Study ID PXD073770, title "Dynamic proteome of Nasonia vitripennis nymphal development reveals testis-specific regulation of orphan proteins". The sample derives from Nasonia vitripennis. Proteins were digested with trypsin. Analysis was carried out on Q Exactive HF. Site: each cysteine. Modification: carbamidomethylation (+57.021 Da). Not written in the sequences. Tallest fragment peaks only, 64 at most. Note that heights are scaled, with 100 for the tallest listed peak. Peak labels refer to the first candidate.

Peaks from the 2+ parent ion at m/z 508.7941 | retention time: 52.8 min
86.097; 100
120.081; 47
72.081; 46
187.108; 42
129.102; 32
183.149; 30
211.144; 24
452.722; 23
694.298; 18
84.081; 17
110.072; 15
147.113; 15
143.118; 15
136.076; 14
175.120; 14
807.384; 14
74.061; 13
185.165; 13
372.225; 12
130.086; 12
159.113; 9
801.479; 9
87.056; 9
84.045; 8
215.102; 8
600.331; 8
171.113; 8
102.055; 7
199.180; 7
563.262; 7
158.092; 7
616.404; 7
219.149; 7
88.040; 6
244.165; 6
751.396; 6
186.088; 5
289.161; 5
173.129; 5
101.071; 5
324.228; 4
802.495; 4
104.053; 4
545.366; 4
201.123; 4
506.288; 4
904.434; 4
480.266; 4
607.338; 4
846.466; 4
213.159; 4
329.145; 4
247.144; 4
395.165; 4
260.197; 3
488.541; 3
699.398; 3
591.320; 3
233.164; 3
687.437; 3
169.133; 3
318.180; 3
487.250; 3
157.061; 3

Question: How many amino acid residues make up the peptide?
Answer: The peptide is 9 residues long.

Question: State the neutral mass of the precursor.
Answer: 1015.574 Da, obtained as 2 × (m/z − 1.00728).

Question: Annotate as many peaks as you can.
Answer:
ion	m/z
y1 +K	147.113
y3 +PQ	372.225
y4 +D	487.250
y5 +I	600.331
y6 +V	699.398
y7 +F	846.466
b2 +AV	171.113
b3 +F	318.180
y1-H2O	129.102
y1-NH3	130.086
a2	143.118
imm(V)	72.081
imm(Q-NH3)	84.045
imm(K-NH3)	84.081
imm(L/I)	86.097
imm(D)	88.040
imm(Q)	101.071
imm(F)	120.081

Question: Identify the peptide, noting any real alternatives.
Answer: {"AVFVIDPQK": "99%"}

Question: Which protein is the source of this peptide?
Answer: 1-Cys peroxiredoxin (100117827, A0A7M7H1T5), residues 129 to 137.

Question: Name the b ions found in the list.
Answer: b2 and b3.

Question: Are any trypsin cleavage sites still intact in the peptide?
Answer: There are none.